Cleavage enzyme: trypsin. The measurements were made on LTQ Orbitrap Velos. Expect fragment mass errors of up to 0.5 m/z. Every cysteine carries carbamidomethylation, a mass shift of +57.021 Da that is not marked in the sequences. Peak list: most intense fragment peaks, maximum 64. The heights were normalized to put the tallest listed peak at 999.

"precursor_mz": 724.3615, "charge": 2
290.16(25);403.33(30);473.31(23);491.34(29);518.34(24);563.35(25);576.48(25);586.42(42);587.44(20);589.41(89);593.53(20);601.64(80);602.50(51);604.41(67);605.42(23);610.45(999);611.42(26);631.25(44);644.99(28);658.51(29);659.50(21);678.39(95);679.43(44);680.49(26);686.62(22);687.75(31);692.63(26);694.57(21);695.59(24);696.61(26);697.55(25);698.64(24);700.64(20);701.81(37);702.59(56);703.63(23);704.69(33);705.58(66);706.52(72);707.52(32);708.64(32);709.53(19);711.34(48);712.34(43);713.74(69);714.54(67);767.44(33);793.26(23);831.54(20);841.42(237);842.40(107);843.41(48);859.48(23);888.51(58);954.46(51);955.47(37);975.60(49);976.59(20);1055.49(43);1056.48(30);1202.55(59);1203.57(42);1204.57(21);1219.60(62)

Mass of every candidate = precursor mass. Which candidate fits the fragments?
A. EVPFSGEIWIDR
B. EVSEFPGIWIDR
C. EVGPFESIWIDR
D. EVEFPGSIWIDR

A.

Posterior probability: 0.99
Annotated peaks: 290.16 (y2), 403.33 (y3), 589.41 (y4), 702.59 (y5), 888.51 (y7), 975.60 (y8), 610.45 (y10 2+), 473.31 (b4), 859.48 (b8), 841.42 (b8-H2O), 703.63 (y5 M+1), 842.40 (b8-H2O M+1), 976.59 (y8 M+1)